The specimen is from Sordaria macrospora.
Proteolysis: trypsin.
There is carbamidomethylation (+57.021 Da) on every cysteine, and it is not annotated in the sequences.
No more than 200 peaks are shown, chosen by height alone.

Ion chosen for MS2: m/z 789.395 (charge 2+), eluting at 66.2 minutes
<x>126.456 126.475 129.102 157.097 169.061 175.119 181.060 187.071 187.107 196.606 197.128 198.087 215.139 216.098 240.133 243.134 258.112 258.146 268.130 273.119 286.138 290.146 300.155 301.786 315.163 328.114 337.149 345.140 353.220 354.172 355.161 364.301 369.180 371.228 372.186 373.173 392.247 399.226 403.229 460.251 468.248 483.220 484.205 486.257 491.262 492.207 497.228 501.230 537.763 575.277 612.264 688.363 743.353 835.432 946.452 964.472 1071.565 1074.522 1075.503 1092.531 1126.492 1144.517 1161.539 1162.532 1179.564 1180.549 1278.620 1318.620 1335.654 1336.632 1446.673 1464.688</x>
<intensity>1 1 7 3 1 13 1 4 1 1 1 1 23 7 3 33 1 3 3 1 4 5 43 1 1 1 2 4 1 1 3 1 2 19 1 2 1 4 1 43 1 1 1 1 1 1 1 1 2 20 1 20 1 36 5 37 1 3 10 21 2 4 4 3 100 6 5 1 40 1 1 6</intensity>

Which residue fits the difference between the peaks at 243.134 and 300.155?
A difference of 57.021 is observed; it matches glycine (G), residue mass 57.021.

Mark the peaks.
[(1179.564, "y10+"), (460.251, "y4+"), (300.155, "b3+"), (1335.654, "y12+"), (964.472, "y8+"), (835.432, "y7+"), (243.134, "b2+"), (215.139, "a2+"), (1092.531, "y9+"), (688.363, "y6+"), (575.277, "y5+"), (371.228, "a4+"), (175.119, "y1+"), (1075.503, "y9-NH3+"), (216.098, "SQ internal"), (129.102, "GV-CO internal"), (1464.688, "y13+"), (290.146, "y2+"), (286.138, "EGV internal"), (399.226, "b4+"), (187.071, "EG internal"), (345.140, "SQE internal"), (1074.522, "y9-H2O+"), (268.130, "EGV-H2O internal"), (157.097, "GV internal"), (537.763, "y9-H2O++"), (373.173, "EGVS internal"), (1446.673, "y13-H2O+"), (1318.620, "y12-NH3+"), (743.353, "b7+"), (198.087, "SQ-H2O internal"), (372.186, "GVSQ internal"), (169.061, "EG-H2O internal"), (492.207, "SQEF internal"), (403.229, "y3+"), (486.257, "b5+"), (468.248, "b5-H2O+"), (273.119, "y2-NH3+"), (187.107, "VS internal")]

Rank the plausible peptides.
IEGVSQEFLDGLDR
Confidence: 99%

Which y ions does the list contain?
y1, y2, y3, y4, y5, y6, y7, y8, y9, y10, y12 and y13.

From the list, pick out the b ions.
b2, b3, b4, b5 and b7.

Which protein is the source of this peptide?
RING-type domain-containing protein (SMACR_03886, A0A8S8ZMA0), residues 106 to 119.